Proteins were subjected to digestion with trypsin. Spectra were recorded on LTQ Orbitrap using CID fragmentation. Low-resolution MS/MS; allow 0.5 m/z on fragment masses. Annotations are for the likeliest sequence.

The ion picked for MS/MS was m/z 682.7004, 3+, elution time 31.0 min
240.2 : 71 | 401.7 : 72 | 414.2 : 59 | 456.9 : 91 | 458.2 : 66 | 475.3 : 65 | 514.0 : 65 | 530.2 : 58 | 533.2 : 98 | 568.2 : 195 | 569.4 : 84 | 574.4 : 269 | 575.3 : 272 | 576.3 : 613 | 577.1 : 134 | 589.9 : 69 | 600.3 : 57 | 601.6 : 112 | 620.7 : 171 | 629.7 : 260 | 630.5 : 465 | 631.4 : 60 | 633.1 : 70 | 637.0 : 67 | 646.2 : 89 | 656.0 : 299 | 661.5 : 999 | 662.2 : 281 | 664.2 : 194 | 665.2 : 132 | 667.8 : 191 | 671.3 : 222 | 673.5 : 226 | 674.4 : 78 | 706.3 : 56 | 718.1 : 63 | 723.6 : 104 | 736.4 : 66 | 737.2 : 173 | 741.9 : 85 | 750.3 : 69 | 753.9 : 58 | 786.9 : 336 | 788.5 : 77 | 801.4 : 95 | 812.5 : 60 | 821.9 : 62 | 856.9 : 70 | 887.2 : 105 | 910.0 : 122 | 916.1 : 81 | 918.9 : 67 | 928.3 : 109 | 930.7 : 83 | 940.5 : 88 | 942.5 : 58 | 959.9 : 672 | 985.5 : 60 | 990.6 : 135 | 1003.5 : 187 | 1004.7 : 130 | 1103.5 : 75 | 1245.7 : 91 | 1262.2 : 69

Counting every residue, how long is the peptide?
Its length is 18 residues.

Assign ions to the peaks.
y4 (475.3), y5 (574.4), b5 (575.3), y11 2+ (630.5), y6 (673.5), y6 13C (674.4), y13 2+ (736.4), b13 2+ (737.2), b14 2+ (786.9), y7 (801.4), y17 2+ (959.9), b9-H2O (985.5), b9 (1003.5), b9 13C (1004.7), b11 (1245.7)

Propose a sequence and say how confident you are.
1) KGM[Oxidation]ELPDSELEKVVSLQK - 0.99